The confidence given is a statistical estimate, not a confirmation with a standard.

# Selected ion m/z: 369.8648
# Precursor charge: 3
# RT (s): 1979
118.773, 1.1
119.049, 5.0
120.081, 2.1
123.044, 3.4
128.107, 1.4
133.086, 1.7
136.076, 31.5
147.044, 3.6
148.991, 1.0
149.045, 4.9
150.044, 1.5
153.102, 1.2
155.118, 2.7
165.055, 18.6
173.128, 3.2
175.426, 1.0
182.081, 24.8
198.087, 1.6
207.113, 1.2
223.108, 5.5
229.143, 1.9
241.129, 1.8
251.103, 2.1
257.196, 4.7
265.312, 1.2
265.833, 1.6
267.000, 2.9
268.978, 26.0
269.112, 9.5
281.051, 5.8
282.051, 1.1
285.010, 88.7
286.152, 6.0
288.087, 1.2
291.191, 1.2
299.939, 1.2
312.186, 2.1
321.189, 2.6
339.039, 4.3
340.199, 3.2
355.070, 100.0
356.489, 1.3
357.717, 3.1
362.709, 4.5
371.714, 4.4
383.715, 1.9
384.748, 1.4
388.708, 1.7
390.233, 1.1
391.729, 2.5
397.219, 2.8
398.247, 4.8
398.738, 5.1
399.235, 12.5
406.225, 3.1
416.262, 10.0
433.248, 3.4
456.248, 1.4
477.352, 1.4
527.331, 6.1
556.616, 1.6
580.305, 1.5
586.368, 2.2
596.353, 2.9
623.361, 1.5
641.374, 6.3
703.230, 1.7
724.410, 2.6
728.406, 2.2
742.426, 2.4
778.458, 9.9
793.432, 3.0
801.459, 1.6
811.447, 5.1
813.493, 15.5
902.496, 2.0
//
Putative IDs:
* QAAKELREY (40%)
* REKIQAAEY (30%)
Fragment ions (first sequence): 136.076 -> immonium Y, 182.081 -> y1, 321.189 -> b6^2, 390.233 -> b7-H2O^2, 399.235 -> b4, 580.305 -> y4, 623.361 -> b6-H2O, 641.374 -> b6

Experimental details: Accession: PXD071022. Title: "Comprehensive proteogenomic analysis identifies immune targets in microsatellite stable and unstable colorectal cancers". The sample was prepared from Homo sapiens. The samples were not digested with a protease. Analysis was carried out on Orbitrap Ascend.